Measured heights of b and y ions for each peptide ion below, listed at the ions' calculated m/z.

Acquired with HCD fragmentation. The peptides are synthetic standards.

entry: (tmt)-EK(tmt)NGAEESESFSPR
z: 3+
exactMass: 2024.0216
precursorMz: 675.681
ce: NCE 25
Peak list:
    175.119;0.10 <y1>
    272.172;0.18 <y2>
    358.739;0.16 <b2^2+>
    359.213;0.14 <b1>
    415.760;0.22 <b3^2+>
    444.271;0.15 <b4^2+>
    479.790;0.46 <b5^2+>
    506.272;0.07 <y4>
    544.311;0.63 <b6^2+>
    593.304;0.54 <y5>
    608.832;0.64 <b7^2+>
    652.348;0.31 <b8^2+>
    716.870;1.00 <b9^2+>
    760.386;0.31 <b10^2+>
    809.379;0.35 <y7>
    833.920;0.39 <b11^2+>
    877.436;0.68 <b12^2+>
    925.962;0.20 <b13^2+>
    938.421;0.28 <y8>
    1067.464;0.21 <y9>
    1138.501;0.07 <y10>
    1195.523;0.16 <y11>
    1309.566;0.08 <y12>

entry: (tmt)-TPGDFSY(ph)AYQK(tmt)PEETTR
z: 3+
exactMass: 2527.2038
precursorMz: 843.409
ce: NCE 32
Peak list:
    175.119;0.23 <y1>
    276.167;0.05 <y2>
    331.218;1.00 <b1>
    377.214;0.21 <y3>
    485.292;0.02 <b3>
    506.257;0.15 <y4>
    545.309;0.11 <y7^2+>
    600.319;0.42 <b4>
    609.338;0.11 <y8^2+>
    690.870;0.08 <y9^2+>
    726.388;0.03 <y10^2+>
    732.352;0.48 <y6>
    747.387;0.09 <b5>
    834.419;0.07 <b6>
    847.903;0.03 <y11^2+>
    891.419;0.03 <y12^2+>
    898.937;0.24 <b11^2+>
    964.953;0.23 <y13^2+>
    1011.984;0.05 <b13^2+>
    1022.467;0.05 <y14^2+>
    1076.506;0.03 <b14^2+>
    1089.610;0.06 <y7>
    1099.504;0.27 <y16^2+>
    1148.486;0.07 <b8>
    1177.553;0.08 <b16^2+>
    1217.669;0.03 <y8>

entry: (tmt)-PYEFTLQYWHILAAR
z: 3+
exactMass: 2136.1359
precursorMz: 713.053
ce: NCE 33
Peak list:
    175.119;0.15 <y1>
    246.156;0.08 <y2>
    317.193;0.14 <y3>
    340.714;0.45 <y6^2+>
    430.277;0.53 <y4>
    433.753;0.15 <y7^2+>
    490.286;0.05 <b2>
    515.285;0.12 <y8^2+>
    543.361;0.65 <y5>
    579.314;0.04 <y9^2+>
    619.329;0.28 <b3>
    635.856;0.05 <y10^2+>
    680.420;1.00 <y6>
    686.380;0.02 <y11^2+>
    759.914;0.03 <y12^2+>
    766.397;0.32 <b4>
    797.898;0.25 <b10^2+>
    824.436;0.03 <y13^2+>
    854.440;0.10 <b11^2+>
    866.500;0.56 <y7>
    867.445;0.64 <b5>
    910.982;0.05 <b12^2+>
    946.501;0.03 <b13^2+>
    980.529;0.35 <b6>
    982.019;0.02 <b14^2+>
    1029.563;0.41 <y8>
    1108.588;0.34 <b7>
    1157.621;0.17 <y9>
    1270.705;0.03 <y10>
    1271.651;0.22 <b8>
    1457.730;0.06 <b9>

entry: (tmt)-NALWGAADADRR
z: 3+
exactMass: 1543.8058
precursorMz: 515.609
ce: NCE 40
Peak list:
    166.114;0.90 <y2^2+>
    175.119;0.55 <y1>
    223.627;0.03 <y3^2+>
    259.146;0.47 <y4^2+>
    316.659;0.03 <y5^2+>
    331.220;0.20 <y2>
    344.213;0.35 <b1>
    352.178;0.05 <y6^2+>
    387.696;0.04 <y7^2+>
    415.250;1.00 <b2>
    416.207;0.04 <y8^2+>
    446.247;0.01 <y3>
    509.247;0.07 <y9^2+>
    517.284;0.05 <y4>
    528.334;0.83 <b3>
    565.789;0.02 <y10^2+>
    601.307;0.03 <y11^2+>
    632.311;0.02 <y5>
    685.854;0.02 <b11^2+>
    703.348;0.02 <y6>
    714.414;0.11 <b4>
    771.435;0.27 <b5>
    774.385;0.01 <y7>
    831.407;0.04 <y8>
    842.472;0.07 <b6>
    913.509;0.02 <b7>
    1017.486;0.02 <y9>
    1028.536;0.06 <b8>
    1214.600;0.04 <b10>

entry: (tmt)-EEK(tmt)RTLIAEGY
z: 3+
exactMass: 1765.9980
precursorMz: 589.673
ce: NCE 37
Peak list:
    182.081;1.00 <y1>
    239.103;0.65 <y2>
    359.213;0.17 <b1>
    368.145;0.03 <y3>
    423.260;0.12 <b3^2+>
    439.182;0.03 <y4>
    488.255;0.17 <b2>
    501.311;0.47 <b4^2+>
    551.835;0.11 <b5^2+>
    608.377;0.42 <b6^2+>
    640.382;0.21 <y9^2+>
    664.919;0.50 <b7^2+>
    700.437;0.38 <b8^2+>
    704.904;0.12 <y10^2+>
    764.959;0.50 <b9^2+>
    793.469;0.29 <b10^2+>
    922.499;0.03 <y8>

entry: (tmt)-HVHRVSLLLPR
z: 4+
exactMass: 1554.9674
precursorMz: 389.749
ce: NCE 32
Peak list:
    136.589;0.05 <y2^2+>
    175.119;0.52 <y1>
    184.118;0.05 <b1^2+>
    253.824;0.04 <b4^3+>
    272.172;1.00 <y2>
    286.847;0.02 <b5^3+>
    315.858;0.18 <b6^3+>
    353.552;0.04 <b7^3+>
    364.233;0.03 <y9^3+>
    367.229;0.25 <b1>
    380.232;0.10 <b4^2+>
    385.256;0.41 <y3>
    397.256;0.01 <y10^3+>
    429.767;0.04 <b5^2+>
    466.298;0.06 <b2>
    473.283;0.63 <b6^2+>
    477.316;0.04 <y8^2+>
    498.340;0.23 <y4>
    529.825;0.90 <b7^2+>
    545.846;0.22 <y9^2+>
    586.367;0.52 <b8^2+>
    595.380;0.05 <y10^2+>
    603.356;0.02 <b3>
    611.424;0.02 <y5>
    698.456;0.02 <y6>
    797.524;0.03 <y7>
    1058.642;0.04 <b7>

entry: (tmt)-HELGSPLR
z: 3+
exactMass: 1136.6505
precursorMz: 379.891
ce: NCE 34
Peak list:
    175.119;0.30 <y1>
    184.118;0.17 <b1^2+>
    193.132;0.14 <y3^2+>
    236.648;0.02 <y4^2+>
    248.639;0.30 <b2^2+>
    288.203;0.10 <y2>
    305.182;0.07 <b3^2+>
    333.692;0.08 <b4^2+>
    367.229;1.00 <b1>
    377.208;0.02 <b5^2+>
    385.256;0.39 <y3>
    472.288;0.16 <y4>
    496.272;0.77 <b2>
    529.309;0.86 <y5>
    609.356;0.04 <b3>
    642.393;0.14 <y6>
    666.377;0.05 <b4>
    753.409;0.03 <b5>
    771.436;0.02 <y7>

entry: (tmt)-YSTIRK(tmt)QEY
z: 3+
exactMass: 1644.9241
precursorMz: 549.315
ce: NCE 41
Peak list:
    182.081;0.20 <y1>
    393.234;0.34 <b1>
    425.753;0.11 <b5^2+>
    476.774;0.03 <y5^2+>
    480.266;0.44 <b2>
    533.316;0.06 <y6^2+>
    581.313;1.00 <b3>
    583.840;0.08 <y7^2+>
    604.382;0.09 <b6^2+>
    627.356;0.33 <y8^2+>
    694.397;0.23 <b4>
    796.440;0.25 <y4>
    850.498;0.23 <b5>
    1166.673;0.03 <y7>

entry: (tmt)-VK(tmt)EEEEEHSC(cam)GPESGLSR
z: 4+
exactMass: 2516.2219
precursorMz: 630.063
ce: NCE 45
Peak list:
    175.119;0.36 <y1>
    262.151;0.07 <y2>
    329.239;0.11 <b1>
    343.752;0.07 <b2^2+>
    373.196;0.05 <y7^2+>
    375.235;0.03 <y3>
    408.273;0.18 <b3^2+>
    432.257;0.15 <y4>
    472.794;0.30 <b4^2+>
    490.261;0.11 <b8^3+>
    519.289;0.50 <y5>
    537.316;0.58 <b5^2+>
    572.615;0.01 <b10^3+>
    591.622;0.03 <b11^3+>
    593.767;0.01 <y11^2+>
    601.837;1.00 <b6^2+>
    648.331;0.20 <y6>
    666.358;0.96 <b7^2+>
    686.497;0.02 <b2>
    734.888;0.06 <b8^2+>
    745.384;0.32 <y7>
    802.405;0.47 <y8>
    815.539;0.02 <b3>
    944.582;0.03 <b4>
    962.436;0.27 <y9>
    1049.468;0.29 <y10>
    1073.624;0.04 <b5>
    1128.546;0.02 <b16^2+>
    1186.527;0.02 <y11>
    1202.667;0.10 <b6>
    1331.709;0.06 <b7>

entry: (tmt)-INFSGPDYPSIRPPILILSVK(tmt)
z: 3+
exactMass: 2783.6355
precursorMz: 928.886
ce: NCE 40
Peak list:
    343.254;0.55 <b1>
    376.276;0.62 <y1>
    457.297;0.59 <b2>
    475.344;0.20 <y2>
    562.376;0.37 <y3>
    604.366;0.30 <b3>
    604.913;0.13 <y9^2+>
    675.460;0.31 <y4>
    682.963;0.03 <y10^2+>
    691.398;0.32 <b4>
    739.505;0.02 <y11^2+>
    748.419;0.26 <b5>
    788.544;0.18 <y5>
    788.920;0.11 <b12^2+>
    831.548;0.18 <y13^2+>
    901.628;0.15 <y6>
    913.079;0.86 <y14^2+>
    960.499;1.00 <b7>
    970.593;0.02 <y15^2+>
    999.057;0.07 <b16^2+>
    1014.712;0.02 <y7>
    1019.119;0.05 <y16^2+>
    1047.630;0.07 <y17^2+>
    1055.599;0.05 <b17^2+>
    1091.146;0.10 <y18^2+>
    1111.765;0.07 <y8>
    1112.141;0.03 <b18^2+>
    1123.562;0.28 <b8>
    1155.657;0.06 <b19^2+>
    1164.680;0.05 <y19^2+>
    1205.191;0.02 <b20^2+>
    1208.818;0.38 <y9>
    1221.702;0.12 <y20^2+>
    1307.647;0.06 <b10>
    1364.919;0.02 <y10>
    1420.731;0.05 <b11>
    1565.035;0.02 <y12>
    1662.088;0.09 <y13>
    1825.151;0.05 <y14>

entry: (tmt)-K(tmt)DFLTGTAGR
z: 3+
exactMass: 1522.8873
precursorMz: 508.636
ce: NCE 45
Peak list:
    175.119;0.33 <y1>
    232.140;0.05 <y2>
    294.218;0.05 <b1^2+>
    303.178;0.07 <y3>
    351.731;1.00 <b2^2+>
    404.225;0.04 <y4>
    425.265;0.27 <b3^2+>
    461.247;0.15 <y5>
    481.807;0.13 <b4^2+>
    532.331;0.08 <b5^2+>
    560.842;0.15 <b6^2+>
    562.294;0.18 <y6>
    611.366;0.03 <b7^2+>
    675.378;0.11 <y7>
    702.455;0.05 <b2>
    822.447;0.31 <y8>
    849.523;0.03 <b3>
    937.474;0.09 <y9>

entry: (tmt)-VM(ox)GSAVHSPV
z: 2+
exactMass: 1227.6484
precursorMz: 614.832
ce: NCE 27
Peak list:
    215.139;0.47 <y2>
    302.171;0.22 <y3>
    329.239;0.01 <b1>
    439.230;0.07 <y4>
    464.250;0.48 <b7^2+>
    476.274;0.05 <b2>
    507.766;1.00 <b8^2+>
    556.292;0.05 <b9^2+>
    691.365;0.05 <b5>
    790.433;0.24 <b6>
    900.424;0.01 <y9>
    927.492;0.15 <b7>
    1014.524;0.19 <b8>

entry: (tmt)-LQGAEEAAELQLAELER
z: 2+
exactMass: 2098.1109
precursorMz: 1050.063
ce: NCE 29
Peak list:
    175.119;0.65 <y1>
    343.254;1.00 <b1>
    417.246;0.49 <y3>
    471.313;0.84 <b2>
    528.334;0.17 <b3>
    546.288;0.14 <y4>
    599.371;0.54 <b4>
    617.325;0.31 <y5>
    728.414;0.45 <b5>
    730.409;0.16 <y6>
    857.457;0.72 <b6>
    858.468;0.21 <y7>
    928.494;0.43 <b7>
    971.552;0.59 <y8>
    999.531;0.43 <b8>
    1100.595;0.43 <y9>
    1128.573;0.95 <b9>
    1171.632;0.53 <y10>
    1241.657;0.17 <b10>
    1242.669;0.71 <y11>
    1369.716;0.40 <b11>
    1371.711;0.36 <y12>
    1500.754;0.22 <y13>
    1571.791;0.14 <y14>
    1628.813;0.74 <y15>
    1756.871;0.57 <y16>
    1925.006;0.41 <b16>